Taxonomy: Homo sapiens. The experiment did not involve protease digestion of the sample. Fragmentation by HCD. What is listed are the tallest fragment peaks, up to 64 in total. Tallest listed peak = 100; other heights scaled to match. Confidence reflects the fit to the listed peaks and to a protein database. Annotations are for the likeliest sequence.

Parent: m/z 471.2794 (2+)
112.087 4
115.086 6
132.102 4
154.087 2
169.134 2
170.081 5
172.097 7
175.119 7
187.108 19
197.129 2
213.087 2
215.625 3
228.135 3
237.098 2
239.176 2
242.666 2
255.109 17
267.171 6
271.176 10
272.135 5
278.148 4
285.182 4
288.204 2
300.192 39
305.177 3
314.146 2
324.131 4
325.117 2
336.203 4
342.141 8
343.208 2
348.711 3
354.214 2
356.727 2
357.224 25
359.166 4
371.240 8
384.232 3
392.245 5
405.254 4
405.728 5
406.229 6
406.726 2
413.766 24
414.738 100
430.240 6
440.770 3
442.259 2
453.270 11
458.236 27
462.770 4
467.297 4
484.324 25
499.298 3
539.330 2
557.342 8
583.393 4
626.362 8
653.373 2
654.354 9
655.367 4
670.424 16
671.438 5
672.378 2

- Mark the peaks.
  132.102 y1, 288.204 y2, 484.324 y4, 242.666 y4++, 583.393 y5, 670.424 y6, 413.766 y7++, 272.135 b2, 359.166 b3, 458.236 b4, 278.148 b5++, 654.354 b6, 405.728 b7++, 271.176 y2-NH3, 467.297 y4-NH3, 405.254 y7-NH3++, 255.109 b2-NH3, 342.141 b3-NH3, 430.240 a4, 626.362 a6, 462.770 parent-NH3++, 343.208 int. RSV, 112.087 imm R-NH3

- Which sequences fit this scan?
  DRSVPVRL - high

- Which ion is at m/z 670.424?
  The ion y6 accounts for m/z 670.424: the last 6 residues (SVPVRL), charge 1+.